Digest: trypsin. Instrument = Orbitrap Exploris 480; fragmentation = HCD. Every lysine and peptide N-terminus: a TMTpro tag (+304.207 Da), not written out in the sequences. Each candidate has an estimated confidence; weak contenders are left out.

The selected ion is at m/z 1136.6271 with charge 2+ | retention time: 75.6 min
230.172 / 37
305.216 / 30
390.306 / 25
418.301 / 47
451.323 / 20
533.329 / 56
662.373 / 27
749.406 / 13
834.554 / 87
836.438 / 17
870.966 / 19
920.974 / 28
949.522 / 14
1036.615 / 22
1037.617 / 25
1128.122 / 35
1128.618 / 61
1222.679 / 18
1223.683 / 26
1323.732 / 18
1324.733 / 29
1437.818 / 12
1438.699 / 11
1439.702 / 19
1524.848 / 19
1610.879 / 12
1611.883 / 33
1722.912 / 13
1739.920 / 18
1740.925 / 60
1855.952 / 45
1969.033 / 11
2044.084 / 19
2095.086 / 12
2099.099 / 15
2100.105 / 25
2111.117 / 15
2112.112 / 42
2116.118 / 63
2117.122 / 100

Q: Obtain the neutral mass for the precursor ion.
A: Neutral mass: 2271.240 Da; formula: (m/z − 1.00728) × 2.

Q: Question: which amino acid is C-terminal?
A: K, that is, lysine.

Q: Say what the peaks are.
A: y4 = 834.554; p-17^2 M+1 = 1128.618; b2 = 533.329; b1 = 418.301; p-17^2 = 1128.122; intact tag = 305.216; y9 M+1 = 1324.733; b3 = 662.373; y8 M+1 = 1223.683; y6 M+1 = 1037.617; a1 = 390.306; y6 = 1036.615; y1 = 451.323; y13 = 1739.920; y9 = 1323.732; y8 = 1222.679; b5 = 836.438; b6 = 949.522; b4 = 749.406; y12 = 1610.879; b11 = 1438.699

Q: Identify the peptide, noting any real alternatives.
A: IDESSLTGESDQVRK (secure)